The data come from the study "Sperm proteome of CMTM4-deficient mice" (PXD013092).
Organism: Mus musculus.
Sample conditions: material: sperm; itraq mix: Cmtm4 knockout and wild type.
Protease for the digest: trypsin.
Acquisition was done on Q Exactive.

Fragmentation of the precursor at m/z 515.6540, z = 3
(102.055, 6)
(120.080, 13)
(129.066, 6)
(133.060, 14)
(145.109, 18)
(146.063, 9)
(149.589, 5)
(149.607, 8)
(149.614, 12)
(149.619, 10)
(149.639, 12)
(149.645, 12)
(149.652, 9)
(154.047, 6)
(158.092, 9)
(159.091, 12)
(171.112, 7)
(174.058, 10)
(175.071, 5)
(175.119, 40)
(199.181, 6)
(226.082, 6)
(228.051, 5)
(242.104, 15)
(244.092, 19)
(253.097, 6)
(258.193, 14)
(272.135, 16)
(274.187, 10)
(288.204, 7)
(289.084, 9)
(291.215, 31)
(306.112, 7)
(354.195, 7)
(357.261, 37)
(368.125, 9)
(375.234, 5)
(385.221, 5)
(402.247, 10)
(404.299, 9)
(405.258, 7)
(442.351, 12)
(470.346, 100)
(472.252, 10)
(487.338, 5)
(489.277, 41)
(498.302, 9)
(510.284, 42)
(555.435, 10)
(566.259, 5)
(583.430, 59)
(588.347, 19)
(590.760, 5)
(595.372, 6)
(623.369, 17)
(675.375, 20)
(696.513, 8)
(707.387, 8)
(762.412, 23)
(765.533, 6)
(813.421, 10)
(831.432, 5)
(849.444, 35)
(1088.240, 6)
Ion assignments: 175.119 -> y1, 288.204 -> y2, 375.234 -> y3, 489.277 -> y4, 588.347 -> y5, 675.375 -> y6, 762.412 -> y7, 849.444 -> y8, 258.193 -> b1, 357.261 -> b2, 470.346 -> b3, 583.430 -> b4, 696.513 -> b5, 158.092 -> y1-NH3, 472.252 -> y4-NH3, 831.432 -> y8-H2O, 765.533 -> b6-H2O, 442.351 -> a3, 555.435 -> a4, 175.071 -> internal SS, 145.109 -> intact tag
Match: (+144.10)-LVLLLSSSVNSLR [very strong]
PTMs: an iTRAQ 4-plex tag on the N-terminus | Molecular formula: C66[13C]3H125N18[15N]O20 | Calculated mass: 1543.9419 Da | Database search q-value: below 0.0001 | From protein: Dynein axonemal heavy chain 8 (Dnah8, Q91XQ0) | Residues: 1226-1238 | Precursor neutral mass: 1543.940 Da | Order taken from the database: none